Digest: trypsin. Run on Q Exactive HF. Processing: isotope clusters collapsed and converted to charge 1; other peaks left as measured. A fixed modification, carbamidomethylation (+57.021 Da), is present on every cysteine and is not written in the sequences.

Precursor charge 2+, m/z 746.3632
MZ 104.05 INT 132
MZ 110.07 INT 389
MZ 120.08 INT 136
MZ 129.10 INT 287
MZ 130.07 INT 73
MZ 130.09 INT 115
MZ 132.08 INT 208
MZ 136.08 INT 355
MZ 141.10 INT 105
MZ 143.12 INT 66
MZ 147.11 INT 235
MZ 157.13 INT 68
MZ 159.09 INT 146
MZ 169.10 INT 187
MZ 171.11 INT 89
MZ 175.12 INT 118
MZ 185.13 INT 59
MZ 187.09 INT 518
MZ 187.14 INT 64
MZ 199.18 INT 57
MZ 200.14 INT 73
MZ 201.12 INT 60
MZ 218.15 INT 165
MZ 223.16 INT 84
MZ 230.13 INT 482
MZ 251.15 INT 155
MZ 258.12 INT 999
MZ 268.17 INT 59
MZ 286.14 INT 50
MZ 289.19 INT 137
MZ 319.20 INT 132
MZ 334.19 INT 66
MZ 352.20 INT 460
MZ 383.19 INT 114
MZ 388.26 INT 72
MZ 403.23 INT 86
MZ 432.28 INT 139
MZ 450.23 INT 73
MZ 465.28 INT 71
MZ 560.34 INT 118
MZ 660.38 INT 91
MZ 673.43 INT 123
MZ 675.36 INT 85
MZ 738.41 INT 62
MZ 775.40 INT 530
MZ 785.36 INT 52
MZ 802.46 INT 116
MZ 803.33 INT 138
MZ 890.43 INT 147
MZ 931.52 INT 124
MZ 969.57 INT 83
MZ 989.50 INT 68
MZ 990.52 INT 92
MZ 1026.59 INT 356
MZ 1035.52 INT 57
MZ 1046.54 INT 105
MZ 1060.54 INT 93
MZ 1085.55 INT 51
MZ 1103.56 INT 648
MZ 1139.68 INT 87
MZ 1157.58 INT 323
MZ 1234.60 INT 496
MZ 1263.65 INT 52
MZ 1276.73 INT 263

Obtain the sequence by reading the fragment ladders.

Precursor record: m/z 746.3632 | charge 2+ | neutral mass 1490.712 Da.

y series, read from the C-terminus, starting from water plus a proton (19.018):
y1 147.11: +128.09 = K
y2 218.15: +71.04 = A
y3 319.20: +101.05 = T
y4 432.28: +113.08 = L/I
y5 560.34: +128.06 = Q
y6 673.43: +113.09 = L/I
y8 931.52: +258.09 = a mass that would fit E + E
y9 1046.54: +115.02 = D
y10 1103.56: +57.02 = G
y11 1234.60: +131.04 = M
MH+ exceeds the last y ion by 257.12, corresponding to a gap (could be A + W, or E + K, or E + Q, in either order)

These singly charged ions give only part of the sequence: [257.12 Da]MGD[258.09 Da]LQLTAK. L stands for leucine or isoleucine, which have the same mass.

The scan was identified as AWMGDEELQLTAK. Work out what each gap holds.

AW weighs 257.116, for the gap of 257.12.
EE weighs 258.085, for the gap of 258.09.
The whole peptide comes to 1490.708 Da, against 1490.712 measured.

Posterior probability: 0.99
Peak annotations: 147.11 -> y1 +K; 218.15 -> y2 +A; 319.20 -> y3 +T; 432.28 -> y4 +L; 560.34 -> y5 +Q; 673.43 -> y6 +L; 931.52 -> y8 +EE; 1046.54 -> y9 +D; 1103.56 -> y10 +G; 1234.60 -> y11 +M; 258.12 -> b2 +AW; 129.10 -> y1-18; 130.09 -> y1-17; 200.14 -> y2-18; 201.12 -> y2-17; 1085.55 -> y10-18; 230.13 -> a2; 104.05 -> imm. M; 159.09 -> imm. W